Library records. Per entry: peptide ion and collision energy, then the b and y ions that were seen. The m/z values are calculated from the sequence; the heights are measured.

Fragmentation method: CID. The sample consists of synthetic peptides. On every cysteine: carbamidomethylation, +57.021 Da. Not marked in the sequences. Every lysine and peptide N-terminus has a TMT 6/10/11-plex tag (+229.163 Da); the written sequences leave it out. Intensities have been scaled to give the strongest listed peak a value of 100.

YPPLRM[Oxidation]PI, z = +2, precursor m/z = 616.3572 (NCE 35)
1003.560|4 = b6
856.524|7 = b5
839.481|100 = y7
742.428|3 = y6
700.423|4 = b4
645.375|1 = y5
587.339|8 = b3
550.810|19 = b7++
532.291|1 = y4
502.283|19 = b6++
490.286|4 = b2
428.766|26 = b5++
420.244|6 = y7++
393.234|92 = b1
376.190|4 = y3
229.155|8 = y2

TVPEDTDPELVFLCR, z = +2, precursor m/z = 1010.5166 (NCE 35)
1845.914|2 = b14
1689.815|3 = y14
1590.747|26 = y13
1572.799|2 = b12
1425.731|5 = b11
1364.651|4 = y11
1326.663|2 = b10
1249.625|19 = y10
1213.579|4 = b9
1033.550|100 = y8
987.483|85 = b7
872.456|2 = b6
845.411|2 = y14++
807.455|7 = y6
795.877|1 = y13++
771.409|25 = b5
694.370|1 = y5
656.382|2 = b4
595.302|5 = y4
574.792|1 = y9++
448.234|1 = y3
430.286|19 = b2
331.218|6 = b1

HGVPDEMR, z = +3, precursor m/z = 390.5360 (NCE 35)
647.282|19 = y5
550.229|2 = y4
523.319|38 = b3
435.202|2 = y3
432.724|3 = b6++
424.251|7 = b2
368.203|1 = b5++
367.229|1 = b1
324.145|100 = y5++
306.159|3 = y2
262.163|14 = b3++
212.629|2 = b2++
184.118|1 = b1++

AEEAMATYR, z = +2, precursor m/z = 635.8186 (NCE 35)
1096.518|30 = b8
970.430|66 = y8
933.455|72 = b7
841.387|60 = y7
832.407|94 = b6
761.370|82 = b5
712.345|97 = y6
641.308|6 = y5
630.330|17 = b4
559.292|100 = b3
510.267|16 = y4
485.719|2 = y8++
439.230|12 = y3
430.250|57 = b2
421.197|5 = y7++
338.182|11 = y2
321.157|22 = y5++
301.207|61 = b1

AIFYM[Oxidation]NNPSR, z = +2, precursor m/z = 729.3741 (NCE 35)
1283.629|30 = b9
1157.541|59 = y9
1099.544|87 = b7
1044.457|76 = y8
985.501|21 = b6
897.388|38 = y7
871.459|77 = b5
734.325|2 = y6
724.423|3 = b4
587.290|58 = y5
579.274|10 = y9++
561.360|100 = b3
473.247|14 = y4
449.198|1 = y7++
414.291|82 = b2
359.204|42 = y3
301.207|64 = b1

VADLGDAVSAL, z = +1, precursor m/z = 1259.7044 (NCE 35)
1128.610|27 = b10
1057.573|30 = b9
970.541|78 = b8
931.473|1 = y10
871.472|62 = b7
800.435|100 = b6
685.408|9 = b5
628.387|12 = b4
515.303|36 = b3
400.276|4 = b2

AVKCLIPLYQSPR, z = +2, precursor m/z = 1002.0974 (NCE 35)
1829.076|3 = b12
1732.023|4 = b11
1702.988|6 = y12
1644.991|3 = b10
1603.919|9 = y11
1516.933|5 = b9
1353.869|7 = b8
1246.661|18 = y10
1240.785|1 = b7
1143.732|82 = b6
1086.631|11 = y9
1030.648|39 = b5
973.547|26 = y8
917.564|15 = b4
915.042|7 = b12++
866.515|12 = b11++
860.462|100 = y7
851.997|33 = y12++
822.999|8 = b10++
802.463|17 = y11++
763.410|3 = y6
758.970|9 = b9++
757.534|19 = b3
677.438|10 = b8++
650.326|8 = y5
620.896|3 = b7++
572.370|15 = b6++
487.262|4 = y4
400.276|6 = b2
359.204|2 = y3
301.207|3 = b1

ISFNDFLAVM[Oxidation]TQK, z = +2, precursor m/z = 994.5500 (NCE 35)
1236.683|29 = b9
1182.675|43 = y8
1137.614|29 = b8
1066.577|29 = b7
953.493|86 = b6
922.523|14 = y6
806.425|100 = b5
752.417|14 = y4
605.382|14 = y3